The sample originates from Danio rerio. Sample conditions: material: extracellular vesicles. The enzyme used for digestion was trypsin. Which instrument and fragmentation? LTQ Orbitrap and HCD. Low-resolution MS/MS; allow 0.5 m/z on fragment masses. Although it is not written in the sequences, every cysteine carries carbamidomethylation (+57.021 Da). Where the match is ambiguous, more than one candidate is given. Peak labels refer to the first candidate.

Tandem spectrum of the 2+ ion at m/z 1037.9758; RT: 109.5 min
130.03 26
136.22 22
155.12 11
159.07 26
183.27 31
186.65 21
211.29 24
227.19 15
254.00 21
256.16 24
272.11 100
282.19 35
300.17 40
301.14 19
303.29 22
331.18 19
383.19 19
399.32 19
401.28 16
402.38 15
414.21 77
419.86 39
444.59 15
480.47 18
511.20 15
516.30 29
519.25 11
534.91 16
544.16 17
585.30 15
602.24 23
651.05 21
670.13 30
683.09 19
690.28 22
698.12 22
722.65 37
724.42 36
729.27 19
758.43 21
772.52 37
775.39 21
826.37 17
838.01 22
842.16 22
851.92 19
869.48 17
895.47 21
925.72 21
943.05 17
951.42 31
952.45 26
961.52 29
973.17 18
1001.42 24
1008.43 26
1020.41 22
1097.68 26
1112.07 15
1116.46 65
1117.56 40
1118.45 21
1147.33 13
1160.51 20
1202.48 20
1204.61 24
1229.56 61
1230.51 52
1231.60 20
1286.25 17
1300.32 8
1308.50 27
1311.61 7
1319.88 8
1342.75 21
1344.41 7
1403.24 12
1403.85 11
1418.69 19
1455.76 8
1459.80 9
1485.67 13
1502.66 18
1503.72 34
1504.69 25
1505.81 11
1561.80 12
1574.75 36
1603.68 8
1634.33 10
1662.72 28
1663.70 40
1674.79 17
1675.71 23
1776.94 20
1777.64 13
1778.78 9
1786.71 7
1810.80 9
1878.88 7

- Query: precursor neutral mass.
  Multiplying (m/z − 1.00728) by 2 gives a neutral mass of 2073.937 Da.

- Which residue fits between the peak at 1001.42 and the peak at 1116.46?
  Observed 115.04, residue mass 115.03, matched to aspartate (D).

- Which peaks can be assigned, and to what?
  272.11 = a2; 1116.46 = y10; 1229.56 = y11; 1230.51 = y11 isotope; 300.17 = b2; 1117.56 = y10 isotope; 282.19 = b2-H2O; 130.03 = y1-NH3; 1001.42 = y9; 136.22 = immonium Y; 838.01 = y15++; 1342.75 = y12; 383.19 = b3-H2O; 1502.66 = y13; 1674.79 = y15; 401.28 = b3; 1485.67 = y13-NH3

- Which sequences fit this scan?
  WITTACLLDYDTMASADK [secure]

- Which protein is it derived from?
  Splicing factor 3B subunit 3 (sf3b3, Q1LVE8), residues 1032 to 1049.

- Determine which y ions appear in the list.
  y9, y10, y11, y12, y13 and y15.

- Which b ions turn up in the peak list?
  b2 and b3.

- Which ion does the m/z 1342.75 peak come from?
  m/z 1342.75 represents y12, namely the last 12 residues (LLDYDTMASADK), charge 1+.